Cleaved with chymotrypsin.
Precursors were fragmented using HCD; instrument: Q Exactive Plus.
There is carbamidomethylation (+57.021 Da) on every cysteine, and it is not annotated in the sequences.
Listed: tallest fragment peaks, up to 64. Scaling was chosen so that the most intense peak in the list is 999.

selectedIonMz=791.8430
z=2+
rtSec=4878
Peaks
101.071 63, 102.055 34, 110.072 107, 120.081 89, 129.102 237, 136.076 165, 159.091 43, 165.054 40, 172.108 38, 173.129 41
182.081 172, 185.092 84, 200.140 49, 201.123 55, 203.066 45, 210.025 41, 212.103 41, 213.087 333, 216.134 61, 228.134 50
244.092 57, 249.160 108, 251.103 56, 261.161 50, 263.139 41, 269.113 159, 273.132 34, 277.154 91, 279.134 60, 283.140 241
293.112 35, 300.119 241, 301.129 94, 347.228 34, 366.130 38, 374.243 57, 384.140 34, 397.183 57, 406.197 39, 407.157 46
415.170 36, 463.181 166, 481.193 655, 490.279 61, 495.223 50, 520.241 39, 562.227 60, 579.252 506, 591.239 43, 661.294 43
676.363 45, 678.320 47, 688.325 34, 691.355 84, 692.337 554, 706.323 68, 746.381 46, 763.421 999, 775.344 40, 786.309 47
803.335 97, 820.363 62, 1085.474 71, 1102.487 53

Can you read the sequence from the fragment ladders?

The precursor's neutral mass is 1581.671 Da, given m/z 791.8430 and charge 2+.

y ions, from the C-terminus, starting at water plus a proton (19.018):
y1 182.081: +163.063 = Y
y2 269.113: +87.032 = S
y3 384.140: +115.027 = D
y4 481.193: +97.053 = P
From the last y ion up to MH+: 1101.49 = an open gap

In the b series, reading runs from the N-terminus and begins at a proton (1.007):
b2 277.154: +276.147 = tentatively L/I + Y, order unknown
b3 406.197: +129.043 = E
b4 520.241: +114.044 = N
b5 706.323: +186.082 = W
b6 820.363: +114.040 = N
b(n) 1102.487: +282.124 = an open gap

Result: [276.147 Da]ENWN[282.124 Da]PDSY, incomplete where a mass is shown.

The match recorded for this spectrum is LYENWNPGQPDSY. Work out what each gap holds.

- LY: calculated 276.147, observed 276.147
- PGQ: calculated 282.133, observed 282.124
Total: 1581.674 Da calculated, 1581.671 Da from the precursor.

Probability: 0.99
Annotation: y1 at 182.08 | y2 at 269.11 | y3 at 384.14 | y4 at 481.19 | b2 at 277.15 | b3 at 406.20 | b4 at 520.24 | b5 at 706.32 | b6 at 820.36 | b9 at 1102.49 | y2-H2O at 251.10 | y3-H2O at 366.13 | y4-H2O at 463.18 | y5-H2O at 591.24 | b6-NH3 at 803.34 | b9-NH3 at 1085.47 | a2 at 249.16 | a5 at 678.32 | int PGQ at 283.14 | int PDS at 300.12 | int NPGQ at 397.18 | int YEN at 407.16 | int NWN at 415.17 | int PGQPD at 495.22 | imm(Q) at 101.07 | imm(E) at 102.06 | imm(Y) at 136.08 | imm(W) at 159.09